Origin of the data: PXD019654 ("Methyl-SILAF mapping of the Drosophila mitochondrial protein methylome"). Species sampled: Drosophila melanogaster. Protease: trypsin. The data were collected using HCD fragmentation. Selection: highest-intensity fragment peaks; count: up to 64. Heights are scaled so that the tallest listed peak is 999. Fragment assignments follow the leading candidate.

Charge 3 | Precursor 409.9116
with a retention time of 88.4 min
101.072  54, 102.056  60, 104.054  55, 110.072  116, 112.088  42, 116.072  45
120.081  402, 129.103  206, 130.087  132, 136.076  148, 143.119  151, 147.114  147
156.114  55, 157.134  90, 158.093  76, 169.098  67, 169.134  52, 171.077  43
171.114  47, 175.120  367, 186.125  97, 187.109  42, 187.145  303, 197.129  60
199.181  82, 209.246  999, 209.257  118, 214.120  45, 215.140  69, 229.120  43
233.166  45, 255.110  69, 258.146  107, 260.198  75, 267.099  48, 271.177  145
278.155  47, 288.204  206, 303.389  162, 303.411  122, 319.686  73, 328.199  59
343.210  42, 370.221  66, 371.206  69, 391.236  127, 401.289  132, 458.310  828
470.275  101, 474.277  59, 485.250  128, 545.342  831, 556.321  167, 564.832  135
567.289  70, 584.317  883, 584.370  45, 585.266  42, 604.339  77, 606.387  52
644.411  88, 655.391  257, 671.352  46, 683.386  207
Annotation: 175.120 -> y1+ +R; 288.204 -> y2+ +L; 401.289 -> y3+ +L; 458.310 -> y4+ +G; 545.342 -> y5+ +S; 644.411 -> y6+ +V; 564.832 -> y10++; 371.206 -> b3+ +VDR; 470.275 -> b4+ +V; 584.317 -> b5+ +N; 683.386 -> b6+ +V; 158.093 -> y1-NH3+; 271.177 -> y2-NH3+; 556.321 -> y10-NH3++; 567.289 -> b5-NH3+; 187.109 -> a2+; 343.210 -> a3+; 655.391 -> a6+; 143.119 -> int(GL-CO); 171.114 -> int(GL); 186.125 -> int(VN-CO); 214.120 -> int(VN); 258.146 -> int(SGL); 370.221 -> int(RVN); 485.250 -> int(DRVN); 112.088 -> immonium R-NH3
Candidate: VDRVNVSGLLR - 0.99
Molecular formula: C52H94N18O16; Mass error: +2.8 ppm; Share of listed intensity explained: 54%; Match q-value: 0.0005; Source protein: SAM50-like protein CG7639 (CG7639, Q9V784); Species: Drosophila melanogaster; Stretches of unproven order: D2-R3